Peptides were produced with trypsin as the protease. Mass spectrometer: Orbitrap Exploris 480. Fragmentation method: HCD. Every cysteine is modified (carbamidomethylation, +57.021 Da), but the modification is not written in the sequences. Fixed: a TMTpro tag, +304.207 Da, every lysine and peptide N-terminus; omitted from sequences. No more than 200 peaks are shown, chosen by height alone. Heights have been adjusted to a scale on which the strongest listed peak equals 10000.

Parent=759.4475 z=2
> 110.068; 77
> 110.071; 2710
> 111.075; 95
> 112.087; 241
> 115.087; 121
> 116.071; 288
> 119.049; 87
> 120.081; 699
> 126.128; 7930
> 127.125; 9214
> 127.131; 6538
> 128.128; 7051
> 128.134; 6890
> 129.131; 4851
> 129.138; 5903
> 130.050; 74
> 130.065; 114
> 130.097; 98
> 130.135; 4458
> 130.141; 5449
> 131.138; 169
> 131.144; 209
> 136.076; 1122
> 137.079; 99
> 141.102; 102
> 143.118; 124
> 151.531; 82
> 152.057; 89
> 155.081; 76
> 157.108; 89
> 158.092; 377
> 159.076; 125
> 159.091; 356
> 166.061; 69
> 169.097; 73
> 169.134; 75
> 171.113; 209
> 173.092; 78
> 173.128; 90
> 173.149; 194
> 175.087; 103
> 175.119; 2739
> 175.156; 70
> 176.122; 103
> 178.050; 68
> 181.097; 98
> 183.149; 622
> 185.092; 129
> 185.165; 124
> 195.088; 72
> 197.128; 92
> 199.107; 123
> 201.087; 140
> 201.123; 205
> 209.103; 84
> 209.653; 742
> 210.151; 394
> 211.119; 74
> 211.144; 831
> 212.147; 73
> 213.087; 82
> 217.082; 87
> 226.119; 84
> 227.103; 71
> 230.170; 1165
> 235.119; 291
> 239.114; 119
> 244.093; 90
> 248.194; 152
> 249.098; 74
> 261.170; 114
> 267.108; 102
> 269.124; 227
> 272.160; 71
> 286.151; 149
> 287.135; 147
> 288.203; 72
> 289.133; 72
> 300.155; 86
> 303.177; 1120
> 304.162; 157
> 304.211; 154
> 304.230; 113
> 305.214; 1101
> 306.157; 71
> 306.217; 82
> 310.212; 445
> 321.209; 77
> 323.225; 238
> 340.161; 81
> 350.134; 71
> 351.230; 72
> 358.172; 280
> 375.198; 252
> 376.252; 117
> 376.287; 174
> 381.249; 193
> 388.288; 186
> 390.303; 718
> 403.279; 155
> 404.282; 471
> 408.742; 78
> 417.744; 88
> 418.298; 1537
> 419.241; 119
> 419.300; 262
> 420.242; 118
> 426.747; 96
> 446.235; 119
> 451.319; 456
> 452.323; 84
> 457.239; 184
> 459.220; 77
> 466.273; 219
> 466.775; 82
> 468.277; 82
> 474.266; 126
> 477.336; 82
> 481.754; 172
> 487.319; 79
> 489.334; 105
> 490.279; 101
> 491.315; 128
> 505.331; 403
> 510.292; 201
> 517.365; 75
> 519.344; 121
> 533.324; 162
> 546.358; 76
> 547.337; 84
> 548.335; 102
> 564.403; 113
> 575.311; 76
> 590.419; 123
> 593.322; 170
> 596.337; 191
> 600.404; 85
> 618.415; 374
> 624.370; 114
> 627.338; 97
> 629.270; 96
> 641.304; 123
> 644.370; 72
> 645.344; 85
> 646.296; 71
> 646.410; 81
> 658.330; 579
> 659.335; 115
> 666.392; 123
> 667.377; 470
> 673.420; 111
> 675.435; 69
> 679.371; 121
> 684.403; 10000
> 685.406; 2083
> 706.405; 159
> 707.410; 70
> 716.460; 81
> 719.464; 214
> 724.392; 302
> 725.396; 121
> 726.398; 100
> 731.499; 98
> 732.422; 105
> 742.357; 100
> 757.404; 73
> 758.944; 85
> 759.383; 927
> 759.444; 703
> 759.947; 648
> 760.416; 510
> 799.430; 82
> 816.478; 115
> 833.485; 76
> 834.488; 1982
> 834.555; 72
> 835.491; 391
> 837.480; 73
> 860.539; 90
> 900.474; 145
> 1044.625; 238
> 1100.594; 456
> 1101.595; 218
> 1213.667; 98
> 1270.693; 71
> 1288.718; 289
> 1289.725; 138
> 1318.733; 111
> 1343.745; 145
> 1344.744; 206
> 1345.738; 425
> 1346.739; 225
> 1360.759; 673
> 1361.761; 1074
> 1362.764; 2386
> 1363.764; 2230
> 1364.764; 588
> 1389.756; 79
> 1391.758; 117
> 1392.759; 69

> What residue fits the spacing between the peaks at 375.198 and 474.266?
Gap 99.068: valine (V), residue mass 99.068.

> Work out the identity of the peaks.
175.119 is y1 +R, 304.162 is y2 +E, 375.198 is y3 +A, 474.266 is y4 +V, 684.403 is y6 +PL, 799.430 is y7 +D, 900.474 is y8 +T, 1100.594 is y10 +SL, 418.298 is b1 +L, 505.331 is b2 +S, 618.415 is b3 +L, 719.464 is b4 +T, 834.488 is b5 +D, 1044.625 is b7 +PL, 157.108 is y1-18, 158.092 is y1-17, 286.151 is y2-18, 287.135 is y2-17, 358.172 is y3-17, 457.239 is y4-17, 666.392 is y6-18, 667.377 is y6-17, 487.319 is b2-18, 600.404 is b3-18, 816.478 is b5-18, 390.303 is a1, 477.336 is a2, 590.419 is a3, 759.444 is precursor^2, 143.118 is internal-VA-28, 171.113 is internal-VA, 173.092 is internal-AE-28, 173.128 is internal-SL-28, 183.149 is internal-PL-28, 185.092 is internal-DP-28, 201.087 is internal-AE, 201.123 is internal-SL, 211.144 is internal-PL, 213.087 is internal-DP, 217.082 is internal-TD, 300.155 is internal-VAE, 310.212 is internal-PLV, 381.249 is internal-PLVA, 510.292 is internal-PLVAE, 112.087 is Imm-R-17, 305.214 is intact tag, 126.128 is reporter, 127.125 is reporter, 127.131 is reporter, 128.128 is reporter, 128.134 is reporter, 129.131 is reporter, 129.138 is reporter, 130.135 is reporter, 130.141 is reporter, 131.138 is reporter, 131.144 is reporter, 176.122 is y1 M+1, 212.147 is internal-PL M+1, 306.217 is intact tag M+1, 419.300 is b1 M+1, 685.406 is y6 M+1, 759.947 is precursor^2 M+1, 835.491 is b5 M+1, 1101.595 is y10 M+1

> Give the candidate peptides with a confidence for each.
{"LSLTDPLVAER": 0.99}
Likely interfering peptide: LTVIEPAWER [z=2] - 519.344 is b2, 658.330 is y5, 731.499 is b4, 860.539 is b5, 1343.745 is b9